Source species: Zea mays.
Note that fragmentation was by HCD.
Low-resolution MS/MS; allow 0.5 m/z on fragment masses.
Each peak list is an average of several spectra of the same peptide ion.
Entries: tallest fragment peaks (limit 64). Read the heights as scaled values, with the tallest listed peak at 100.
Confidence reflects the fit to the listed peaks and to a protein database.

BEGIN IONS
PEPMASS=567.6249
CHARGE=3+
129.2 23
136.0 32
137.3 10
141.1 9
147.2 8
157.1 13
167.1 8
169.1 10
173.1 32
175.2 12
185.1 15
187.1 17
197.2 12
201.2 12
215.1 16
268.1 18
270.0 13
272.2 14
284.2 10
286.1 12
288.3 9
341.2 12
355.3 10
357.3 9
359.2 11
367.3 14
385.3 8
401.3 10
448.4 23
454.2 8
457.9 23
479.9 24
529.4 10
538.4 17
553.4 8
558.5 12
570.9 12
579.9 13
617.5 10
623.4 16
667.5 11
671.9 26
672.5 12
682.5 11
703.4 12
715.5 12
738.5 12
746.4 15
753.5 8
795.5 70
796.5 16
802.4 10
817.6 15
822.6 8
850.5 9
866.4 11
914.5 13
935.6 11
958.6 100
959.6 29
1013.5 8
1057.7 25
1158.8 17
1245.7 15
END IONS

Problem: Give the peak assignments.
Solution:
immonium Y: 136.0
b2: 173.1
y1: 175.2
y3(2+): 201.2
b3: 272.2
y2: 288.3
b4: 359.2
y3: 401.3
y8(2+): 479.9
y9(2+): 529.4
y4: 538.4
y10(2+): 579.9
y11(2+): 623.4
y5: 667.5
y12(2+): 671.9
y13(2+): 715.5
y6: 738.5
y7: 795.5
y7 iso1: 796.5
y15(2+): 822.6
y8: 958.6
y8 iso1: 959.6
y9: 1057.7
y10: 1158.8
y11: 1245.7

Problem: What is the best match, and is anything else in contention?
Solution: GDVSPSTVYGAEHLLR
Assignment confidence: 0.99
Not ruled out: -

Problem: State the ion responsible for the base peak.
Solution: It is y8 at m/z 958.6: the last 8 residues (YGAEHLLR), charge 1+.

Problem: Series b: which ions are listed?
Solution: b2, b3 and b4.